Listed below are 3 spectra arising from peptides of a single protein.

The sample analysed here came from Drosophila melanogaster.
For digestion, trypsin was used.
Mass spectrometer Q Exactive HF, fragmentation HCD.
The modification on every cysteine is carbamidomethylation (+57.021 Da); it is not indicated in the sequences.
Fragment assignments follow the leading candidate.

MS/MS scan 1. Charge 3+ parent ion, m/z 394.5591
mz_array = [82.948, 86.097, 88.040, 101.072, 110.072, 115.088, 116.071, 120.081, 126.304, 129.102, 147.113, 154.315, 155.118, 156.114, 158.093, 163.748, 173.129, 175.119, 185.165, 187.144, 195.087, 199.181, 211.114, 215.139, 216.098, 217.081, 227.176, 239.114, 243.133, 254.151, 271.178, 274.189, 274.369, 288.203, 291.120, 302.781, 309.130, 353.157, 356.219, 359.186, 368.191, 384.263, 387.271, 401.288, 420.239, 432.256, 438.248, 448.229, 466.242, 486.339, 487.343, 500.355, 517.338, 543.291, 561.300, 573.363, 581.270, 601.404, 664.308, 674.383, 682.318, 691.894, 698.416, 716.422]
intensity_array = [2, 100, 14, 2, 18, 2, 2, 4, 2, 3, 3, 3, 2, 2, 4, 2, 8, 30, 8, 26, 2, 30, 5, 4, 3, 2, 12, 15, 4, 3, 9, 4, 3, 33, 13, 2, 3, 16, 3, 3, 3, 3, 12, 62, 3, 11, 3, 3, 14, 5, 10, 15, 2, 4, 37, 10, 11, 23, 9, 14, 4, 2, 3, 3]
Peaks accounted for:
mz,ion
175.12,y1 +R
288.20,y2 +I
401.29,y3 +I
500.36,y4 +V
601.40,y5 +T
239.11,b2 +HT
353.16,b3 +N
466.24,b4 +I
581.27,b5 +D
682.32,b6 +T
158.09,y1-NH3
271.18,y2-NH3
384.26,y3-NH3
698.42,y6-H2O
448.23,b4-H2O
664.31,b6-H2O
438.25,a4
199.18,internal-II-CO
216.10,internal-TN
217.08,internal-DT
227.18,internal-II
86.10,immonium L/I
88.04,immonium D
110.07,immonium H
Proposed peptides: {"HTNIDTVIIR": 0.99}

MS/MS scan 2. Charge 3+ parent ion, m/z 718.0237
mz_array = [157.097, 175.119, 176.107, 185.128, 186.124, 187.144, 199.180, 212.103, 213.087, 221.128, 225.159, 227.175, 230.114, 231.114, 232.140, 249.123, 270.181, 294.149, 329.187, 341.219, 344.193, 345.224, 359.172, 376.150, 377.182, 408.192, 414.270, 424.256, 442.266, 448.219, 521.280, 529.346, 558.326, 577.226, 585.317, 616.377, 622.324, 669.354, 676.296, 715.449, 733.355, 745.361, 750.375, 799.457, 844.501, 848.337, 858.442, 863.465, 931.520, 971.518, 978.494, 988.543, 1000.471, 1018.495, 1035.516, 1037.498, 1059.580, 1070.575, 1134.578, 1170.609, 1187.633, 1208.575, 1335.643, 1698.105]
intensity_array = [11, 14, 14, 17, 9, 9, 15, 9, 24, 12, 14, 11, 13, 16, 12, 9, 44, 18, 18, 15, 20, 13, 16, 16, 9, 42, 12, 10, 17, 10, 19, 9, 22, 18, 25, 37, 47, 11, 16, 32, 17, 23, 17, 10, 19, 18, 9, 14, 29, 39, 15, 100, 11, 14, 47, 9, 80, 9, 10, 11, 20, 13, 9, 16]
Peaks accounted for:
mz,ion
294.15,y2 +M[Oxidation]K
408.19,y3 +N
521.28,y4 +L
622.32,y5 +T
750.38,y6 +Q
863.47,y7 +L
978.49,y8 +D
1035.52,y9 +G
1134.58,y10 +V
157.10,b2 +GV
270.18,b3 +L
341.22,b4 +A
442.27,b5 +T
1018.50,b10
344.19,y3-CH4SO
558.33,y5-CH4SO
733.36,y6-NH3
971.52,y9-CH4SO
424.26,b5-H2O
1000.47,b10-H2O
414.27,a5
376.15,internal-PDY
577.23,internal-PDYSN
676.30,internal-PDYSNV
Proposed peptides: {"GVLATPDYSNVGDLQTLNM[Oxidation]K": 0.99}

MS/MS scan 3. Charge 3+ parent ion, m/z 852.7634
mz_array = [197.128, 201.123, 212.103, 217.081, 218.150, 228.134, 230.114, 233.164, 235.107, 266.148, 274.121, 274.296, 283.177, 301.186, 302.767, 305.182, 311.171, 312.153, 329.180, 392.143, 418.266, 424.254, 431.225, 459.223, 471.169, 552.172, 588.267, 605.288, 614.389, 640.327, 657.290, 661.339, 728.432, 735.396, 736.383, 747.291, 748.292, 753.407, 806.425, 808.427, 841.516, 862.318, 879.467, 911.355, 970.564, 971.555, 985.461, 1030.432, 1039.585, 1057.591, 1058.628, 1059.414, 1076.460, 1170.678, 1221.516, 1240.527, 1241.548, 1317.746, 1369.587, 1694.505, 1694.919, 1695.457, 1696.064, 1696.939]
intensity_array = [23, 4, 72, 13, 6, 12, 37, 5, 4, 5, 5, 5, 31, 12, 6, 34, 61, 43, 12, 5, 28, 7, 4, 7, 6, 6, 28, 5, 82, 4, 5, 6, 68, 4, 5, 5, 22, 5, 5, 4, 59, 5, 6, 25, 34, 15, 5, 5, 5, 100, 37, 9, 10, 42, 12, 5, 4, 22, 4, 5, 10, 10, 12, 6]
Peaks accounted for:
mz,ion
218.15,y2 +AK
305.18,y3 +S
418.27,y4 +L
614.39,y6 +PV
728.43,y7 +N
841.52,y8 +I
970.56,y9 +E
1057.59,y10 +S
1170.68,y11 +L
1317.75,y12 +F
230.11,b3 +AAS
329.18,b4 +V
640.33,b7 +PVD
1076.46,b10 +FEC
201.12,y2-NH3
1039.59,y10-H2O
212.10,b3-H2O
311.17,b4-H2O
1221.52,b11-H2O
301.19,a4
197.13,internal-VP
217.08,internal-SE
228.13,internal-IN
392.14,internal-DFE
424.25,internal-INPV
459.22,internal-PVDF
471.17,internal-CYF
588.27,internal-PVDFE
Proposed peptides: {"AASVPVDFECYFLSEINPVLSAK": 0.99}

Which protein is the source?
Isocitric dehydrogenase subunit beta (Idh3b, Q9VD58).

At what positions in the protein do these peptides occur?
AASVPVDFECYFLSEINPVLSAK (62-84), GVLATPDYSNVGDLQTLNMK (101-120), HTNIDTVIIR (144-153).

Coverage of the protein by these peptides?
Covered residues: 53/370 (14%).